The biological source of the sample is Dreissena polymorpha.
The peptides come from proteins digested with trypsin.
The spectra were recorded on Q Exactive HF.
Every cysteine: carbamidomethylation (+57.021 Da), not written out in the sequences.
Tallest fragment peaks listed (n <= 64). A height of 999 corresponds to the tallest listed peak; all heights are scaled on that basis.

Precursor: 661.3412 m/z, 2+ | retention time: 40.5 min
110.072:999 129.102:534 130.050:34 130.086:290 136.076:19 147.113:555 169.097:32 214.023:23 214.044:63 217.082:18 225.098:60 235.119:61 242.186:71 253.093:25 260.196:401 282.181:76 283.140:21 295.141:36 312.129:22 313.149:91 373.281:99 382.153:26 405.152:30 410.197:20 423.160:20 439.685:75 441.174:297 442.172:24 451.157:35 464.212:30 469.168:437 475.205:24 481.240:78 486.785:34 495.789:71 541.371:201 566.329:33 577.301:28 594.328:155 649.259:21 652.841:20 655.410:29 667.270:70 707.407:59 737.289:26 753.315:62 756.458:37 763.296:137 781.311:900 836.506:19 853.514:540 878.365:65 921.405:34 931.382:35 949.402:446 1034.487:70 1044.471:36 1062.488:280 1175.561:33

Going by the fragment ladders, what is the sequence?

A neutral mass of 1320.668 Da follows from the precursor at m/z 661.3412 with charge 2+.

y series read C-terminus first; origin at water plus a proton (19.018):
y1 147.113: +128.095 = K
y2 260.196: +113.083 = L/I
y3 373.281: +113.085 = L/I
y5 541.371: +168.090 = maybe A + P; order not shown
y6 655.410: +114.039 = N
y7 756.458: +101.048 = T
y8 853.514: +97.056 = P
Last y ion to whole peptide (MH+): 468.16 = a gap, not read here

Starting from a proton (1.007), the b series reads from the N-terminus:
b1 130.050: +129.043 = maybe E
b2 217.082: +87.032 = S
b4 469.168: +252.086 = maybe D + H; order not shown
b6 667.270: +198.102 = maybe P + T; order not shown
b7 781.311: +114.041 = N
b8 878.365: +97.054 = P
b9 949.402: +71.037 = A
b10 1062.488: +113.086 = L/I
b11 1175.561: +113.073 = L/I
MH+ minus water minus the last b ion: 128.10 = K

Sequence with mass gaps: <gap 129.043>S<gap 252.086>PTNPALLK. Any L could be I.

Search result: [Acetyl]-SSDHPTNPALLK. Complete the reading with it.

Gap 129.043 -> [Acetyl]-S (129.043)
Gap 252.086 -> DH (252.086)
Calculated mass 1320.667 Da; observed 1320.668 Da.

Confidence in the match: confident
Interpreted peaks: 110.072 H immonium; 129.102 y1-H2O; 130.050 b1; 130.086 y1-NH3; 147.113 y1; 169.097 PA internal; 217.082 b2; 225.098 DH-CO internal; 235.119 HP internal; 242.186 y2-H2O; 253.093 DH internal; 260.196 y2; 282.181 PAL internal; 283.140 NPA internal; 295.141 PTN-H2O internal; 313.149 PTN internal; 373.281 y3; 382.153 b7-H2O 2+; 439.685 b8 2+; 441.174 a4; 451.157 b4-H2O; 469.168 b4; 475.205 b9 2+; 481.240 PTNPA internal; 486.785 y9-H2O 2+; 495.789 y9 2+; 541.371 y5; 594.328 PTNPAL internal; 649.259 b6-H2O; 655.410 y6; 667.270 b6; 753.315 a7; 756.458 y7; 763.296 b7-H2O; 781.311 b7; 853.514 y8; 878.365 b8; 921.405 a9; 931.382 b9-H2O; 949.402 b9; 1034.487 a10; 1044.471 b10-H2O; 1062.488 b10; 1175.561 b11